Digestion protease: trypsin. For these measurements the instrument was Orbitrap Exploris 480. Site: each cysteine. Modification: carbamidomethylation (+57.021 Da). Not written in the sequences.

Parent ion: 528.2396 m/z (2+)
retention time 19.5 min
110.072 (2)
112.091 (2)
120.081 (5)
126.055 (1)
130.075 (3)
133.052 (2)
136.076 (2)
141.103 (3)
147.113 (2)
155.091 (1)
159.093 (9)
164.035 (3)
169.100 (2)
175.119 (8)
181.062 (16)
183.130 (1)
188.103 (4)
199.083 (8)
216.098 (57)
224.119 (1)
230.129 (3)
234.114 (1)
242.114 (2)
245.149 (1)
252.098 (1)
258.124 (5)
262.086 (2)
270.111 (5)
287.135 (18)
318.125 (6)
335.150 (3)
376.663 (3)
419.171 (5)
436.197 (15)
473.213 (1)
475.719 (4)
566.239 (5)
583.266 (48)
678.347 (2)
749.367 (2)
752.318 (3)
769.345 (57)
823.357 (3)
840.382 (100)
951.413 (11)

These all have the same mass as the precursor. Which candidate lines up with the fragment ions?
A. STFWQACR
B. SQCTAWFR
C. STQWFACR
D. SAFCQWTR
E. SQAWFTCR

Result: E, SQAWFTCR. Ion types: b and y; matched: 2 for A, 3 for B, 2 for C, 1 for D and 9 for E.

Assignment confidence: 0.99
Labelled peaks:
120.081  F immonium
159.093  W immonium
175.119  y1
188.103  a2
216.098  b2
230.129  internal AW-CO
258.124  internal AW
262.086  internal TC
270.111  b3-NH3
287.135  b3
318.125  y2-NH3
335.150  y2
376.663  y5-NH3(2+)
419.171  y3-NH3
436.197  y3
473.213  b4
475.719  y7-H2O(2+)
566.239  y4-NH3
583.266  y4
752.318  y5-NH3
769.345  y5
823.357  y6-NH3
840.382  y6
951.413  y7-NH3